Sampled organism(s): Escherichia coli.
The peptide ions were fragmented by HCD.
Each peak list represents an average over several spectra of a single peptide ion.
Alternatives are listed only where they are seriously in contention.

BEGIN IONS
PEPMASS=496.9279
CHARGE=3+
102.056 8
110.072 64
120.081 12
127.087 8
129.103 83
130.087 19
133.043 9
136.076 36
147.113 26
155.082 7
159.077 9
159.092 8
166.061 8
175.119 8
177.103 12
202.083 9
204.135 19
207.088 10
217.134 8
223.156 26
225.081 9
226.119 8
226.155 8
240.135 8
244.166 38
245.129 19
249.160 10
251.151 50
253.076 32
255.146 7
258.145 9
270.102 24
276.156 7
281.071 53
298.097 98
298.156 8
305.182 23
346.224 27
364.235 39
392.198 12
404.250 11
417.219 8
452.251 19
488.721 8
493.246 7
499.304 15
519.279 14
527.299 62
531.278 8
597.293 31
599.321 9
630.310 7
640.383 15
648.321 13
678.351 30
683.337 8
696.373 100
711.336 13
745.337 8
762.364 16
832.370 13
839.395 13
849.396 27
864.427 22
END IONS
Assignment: HLLYLSNEDKEK (prob. 99%)
Formula: C66H105N17O22 | Matched intensity: 45% | Bond coverage: 10 of 11 | Residues the ladder does not order: H1-L2
Labelled peaks:
mz,ion
102.056,Imm-E
110.072,Imm-H
129.103,y1-H2O
130.087,y1-NH3
136.076,Imm-Y
147.113,y1
223.156,a2
251.151,b2
255.146,b4-H2O²⁺
258.145,y2-H2O
276.156,y2
346.224,b3-H2O
364.235,b3
404.250,y3
499.304,a4
519.279,y4
527.299,b4
630.310,y5-H2O
640.383,b5
648.321,y5
745.337,y6-NH3
762.364,y6
832.370,y7-NH3
849.396,y7